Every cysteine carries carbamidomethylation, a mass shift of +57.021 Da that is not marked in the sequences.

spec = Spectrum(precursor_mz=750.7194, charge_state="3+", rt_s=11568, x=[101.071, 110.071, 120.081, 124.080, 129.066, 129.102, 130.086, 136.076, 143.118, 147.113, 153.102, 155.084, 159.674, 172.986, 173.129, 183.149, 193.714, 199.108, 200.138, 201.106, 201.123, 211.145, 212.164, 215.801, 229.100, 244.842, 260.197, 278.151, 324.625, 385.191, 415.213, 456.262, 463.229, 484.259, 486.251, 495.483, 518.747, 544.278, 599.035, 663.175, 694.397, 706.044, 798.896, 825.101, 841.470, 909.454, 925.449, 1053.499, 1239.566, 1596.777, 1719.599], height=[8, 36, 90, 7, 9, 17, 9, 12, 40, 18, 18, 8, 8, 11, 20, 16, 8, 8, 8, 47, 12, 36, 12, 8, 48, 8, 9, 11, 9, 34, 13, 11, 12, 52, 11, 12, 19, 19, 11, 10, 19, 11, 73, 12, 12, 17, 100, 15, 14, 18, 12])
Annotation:
* 101.071 = imm(Q)
* 110.071 = imm(H)
* 120.081 = imm(F)
* 129.102 = a1
* 130.086 = y1-NH3
* 147.113 = y1
* 183.149 = IP-CO internal
* 201.106 = PM-CO internal
* 211.145 = IP internal
* 229.100 = PM internal
* 278.151 = y2
* 385.191 = b3
* 415.213 = y3
* 456.262 = a4
* 463.229 = y8 2+
* 484.259 = b4
* 486.251 = y4
* 518.747 = y9-NH3 2+
* 544.278 = PLFAD internal
* 798.896 = y14 2+
* 925.449 = y8
* 1053.499 = y9
* 1239.566 = y11
* 1596.777 = y14
Leading candidate: [+43.0058]-IPMVGIPLFADQPDNIAHMK (confident)
Error: +1.2 ppm
Backbone bonds with an ion: 10 of 19
Protein's organism: Homo sapiens
Residues whose order the peaks leave open: I1-M3, G5-I6, P7-F9, A10-D11, P13-I16

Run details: The sample was taken from Homo sapiens. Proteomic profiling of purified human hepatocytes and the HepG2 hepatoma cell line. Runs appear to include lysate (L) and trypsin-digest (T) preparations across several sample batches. Recorded for this sample: method: Q Exactive, LC-MS/MS. Fragmentation method: HCD.